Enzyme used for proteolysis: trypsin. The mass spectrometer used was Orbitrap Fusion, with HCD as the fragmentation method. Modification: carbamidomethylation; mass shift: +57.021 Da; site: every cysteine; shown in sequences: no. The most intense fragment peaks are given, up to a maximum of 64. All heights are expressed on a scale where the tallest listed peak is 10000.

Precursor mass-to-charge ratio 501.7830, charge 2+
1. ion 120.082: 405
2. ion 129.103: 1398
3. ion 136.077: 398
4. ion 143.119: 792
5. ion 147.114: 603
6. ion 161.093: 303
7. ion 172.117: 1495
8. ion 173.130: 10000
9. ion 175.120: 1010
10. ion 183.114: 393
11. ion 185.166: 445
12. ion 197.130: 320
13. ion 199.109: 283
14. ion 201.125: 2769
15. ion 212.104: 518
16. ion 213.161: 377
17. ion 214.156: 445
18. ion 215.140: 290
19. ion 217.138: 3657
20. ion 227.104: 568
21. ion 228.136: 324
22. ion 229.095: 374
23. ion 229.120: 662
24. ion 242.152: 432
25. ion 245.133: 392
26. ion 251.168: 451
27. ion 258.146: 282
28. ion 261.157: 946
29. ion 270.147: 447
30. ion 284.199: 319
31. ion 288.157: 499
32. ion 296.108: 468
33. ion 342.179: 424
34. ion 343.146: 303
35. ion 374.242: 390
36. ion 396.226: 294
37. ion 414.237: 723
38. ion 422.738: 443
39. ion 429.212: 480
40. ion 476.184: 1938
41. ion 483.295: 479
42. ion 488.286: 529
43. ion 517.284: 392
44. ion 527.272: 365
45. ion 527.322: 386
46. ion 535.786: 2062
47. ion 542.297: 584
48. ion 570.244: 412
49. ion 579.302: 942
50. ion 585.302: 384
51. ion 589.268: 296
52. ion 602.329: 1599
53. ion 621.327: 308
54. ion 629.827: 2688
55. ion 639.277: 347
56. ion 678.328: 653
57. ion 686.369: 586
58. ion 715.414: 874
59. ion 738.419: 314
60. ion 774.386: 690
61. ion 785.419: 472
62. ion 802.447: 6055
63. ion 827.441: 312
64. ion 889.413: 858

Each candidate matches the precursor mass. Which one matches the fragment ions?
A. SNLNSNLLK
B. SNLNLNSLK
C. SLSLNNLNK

C, SLSLNNLNK.

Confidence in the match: confident
Ions assigned:
y1-H2O: 129.103
y1: 147.114
a2: 173.130
b2-H2O: 183.114
b2: 201.125
internal LN: 228.136
internal NN: 229.095
y2: 261.157
b3-H2O: 270.147
b3: 288.157
internal LNN: 342.179
y3: 374.242
internal SLNN: 429.212
y4: 488.286
y5-NH3: 585.302
y5: 602.329
y6: 715.414
y7-NH3: 785.419
y7: 802.447